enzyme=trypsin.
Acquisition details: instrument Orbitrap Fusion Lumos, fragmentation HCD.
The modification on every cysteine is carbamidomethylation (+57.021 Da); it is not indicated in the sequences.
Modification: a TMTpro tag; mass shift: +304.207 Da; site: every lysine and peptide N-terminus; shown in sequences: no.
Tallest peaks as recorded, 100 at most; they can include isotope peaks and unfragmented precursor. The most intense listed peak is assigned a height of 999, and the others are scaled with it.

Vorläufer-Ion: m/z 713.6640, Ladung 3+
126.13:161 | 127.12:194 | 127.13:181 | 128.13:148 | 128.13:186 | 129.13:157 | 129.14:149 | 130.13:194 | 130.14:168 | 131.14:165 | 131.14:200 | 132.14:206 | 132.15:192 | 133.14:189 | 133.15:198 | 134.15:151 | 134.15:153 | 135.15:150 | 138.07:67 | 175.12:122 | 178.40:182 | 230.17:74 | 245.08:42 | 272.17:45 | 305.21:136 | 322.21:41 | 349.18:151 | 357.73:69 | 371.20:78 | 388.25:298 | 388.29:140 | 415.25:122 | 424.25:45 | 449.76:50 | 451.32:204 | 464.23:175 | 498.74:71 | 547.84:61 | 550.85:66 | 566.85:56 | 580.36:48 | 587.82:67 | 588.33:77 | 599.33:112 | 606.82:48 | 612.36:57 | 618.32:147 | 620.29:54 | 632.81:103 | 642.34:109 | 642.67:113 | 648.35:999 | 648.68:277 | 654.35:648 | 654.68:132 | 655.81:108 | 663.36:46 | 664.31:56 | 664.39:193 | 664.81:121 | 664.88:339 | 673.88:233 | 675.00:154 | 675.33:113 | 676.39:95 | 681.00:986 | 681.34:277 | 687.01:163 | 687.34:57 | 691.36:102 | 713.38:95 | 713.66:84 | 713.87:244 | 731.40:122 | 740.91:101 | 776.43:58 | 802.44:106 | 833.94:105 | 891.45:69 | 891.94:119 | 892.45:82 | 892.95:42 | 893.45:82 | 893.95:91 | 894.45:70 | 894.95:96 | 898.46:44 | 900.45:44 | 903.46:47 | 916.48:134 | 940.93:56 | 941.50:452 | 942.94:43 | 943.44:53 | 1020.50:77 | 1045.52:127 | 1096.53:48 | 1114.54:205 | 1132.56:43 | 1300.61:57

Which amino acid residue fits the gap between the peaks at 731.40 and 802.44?
The distance between the peaks is 71.04, which fits the residue mass of alanine (A), 71.04.

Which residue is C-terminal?
R = arginine.

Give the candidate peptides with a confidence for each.
LRS(ph)ADS(ph)ENALSVQER (prob. 99%)

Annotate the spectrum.
175.12: y1
618.32: y5
731.40: y6
802.44: y7
916.48: y8
1045.52: y9
371.20: b3(2+)
464.23: b5(2+)
1114.54: y10-H3PO4
1300.61: y12-H3PO4
322.21: b3-H3PO4(2+)
357.73: b4-H3PO4(2+)
415.25: b5-H3PO4(2+)
498.74: b6-H3PO4(2+)
620.29: b8-H3PO4(2+)
655.81: b9-H3PO4(2+)
681.00: prec-H3PO4(3+)
713.66: prec(3+)
305.21: intact tag
126.13: reporter
127.12: reporter
127.13: reporter
128.13: reporter
128.13: reporter
129.13: reporter
129.14: reporter
130.13: reporter
130.14: reporter
131.14: reporter
131.14: reporter
132.14: reporter
132.15: reporter
133.14: reporter
133.15: reporter
134.15: reporter
134.15: reporter
135.15: reporter
681.34: prec-H3PO4(3+) iso1

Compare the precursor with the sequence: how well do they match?
Referenced to the computed m/z of 713.6650, the error is -1.4 ppm.

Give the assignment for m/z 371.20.
m/z 371.20 is labelled b3(2+), which refers to the first 3 residues (LRS), charge 2+.

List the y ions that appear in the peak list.
y1, y5, y6, y7, y8 and y9.

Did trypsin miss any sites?
It contains 1, located after R2.